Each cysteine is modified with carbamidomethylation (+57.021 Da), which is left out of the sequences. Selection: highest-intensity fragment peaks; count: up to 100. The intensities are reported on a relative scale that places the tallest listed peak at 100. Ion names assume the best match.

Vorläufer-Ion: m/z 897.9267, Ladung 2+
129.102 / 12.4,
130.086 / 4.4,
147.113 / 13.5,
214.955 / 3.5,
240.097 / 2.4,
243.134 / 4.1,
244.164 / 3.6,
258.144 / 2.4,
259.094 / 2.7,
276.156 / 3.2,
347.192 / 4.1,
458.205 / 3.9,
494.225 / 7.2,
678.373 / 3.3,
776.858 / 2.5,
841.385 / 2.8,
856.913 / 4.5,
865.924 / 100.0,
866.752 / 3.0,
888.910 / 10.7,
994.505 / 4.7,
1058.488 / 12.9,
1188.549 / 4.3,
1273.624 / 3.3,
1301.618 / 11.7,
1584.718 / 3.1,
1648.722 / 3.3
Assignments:
y1 +K	147.113
y2 +E	276.156
y3 +A	347.192
y4 +M[Oxidation]	494.225
y13(2+)	776.858
y14(2+) +E	841.385
b2 +IE	243.134
b7(2+)	458.205
b10 +TTA	1188.549
b11 +L	1301.618
b14 +M[Oxidation]AE	1648.722
y1-18	129.102
y1-17	130.086
y2-18	258.144
a11	1273.624
precursor-64(2+)	865.924
precursor-18(2+)	888.910
Ranking:
1. IEEEEERTTALM[Oxidation]AEK [very strong]
PTMs: oxidation on M12; Calculated mass: 1793.8353 Da; Explained intensity: 82%; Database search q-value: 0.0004; Neutral mass: 1793.839 Da; Stretches of unproven order: E3-R7, T8-A10

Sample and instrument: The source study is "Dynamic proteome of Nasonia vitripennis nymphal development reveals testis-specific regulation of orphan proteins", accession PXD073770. Sample species: Nasonia vitripennis. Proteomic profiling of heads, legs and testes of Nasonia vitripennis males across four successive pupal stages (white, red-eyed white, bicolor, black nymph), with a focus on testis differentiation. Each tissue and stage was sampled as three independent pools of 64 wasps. The proteins had been digested by trypsin. Acquired on Q Exactive HF.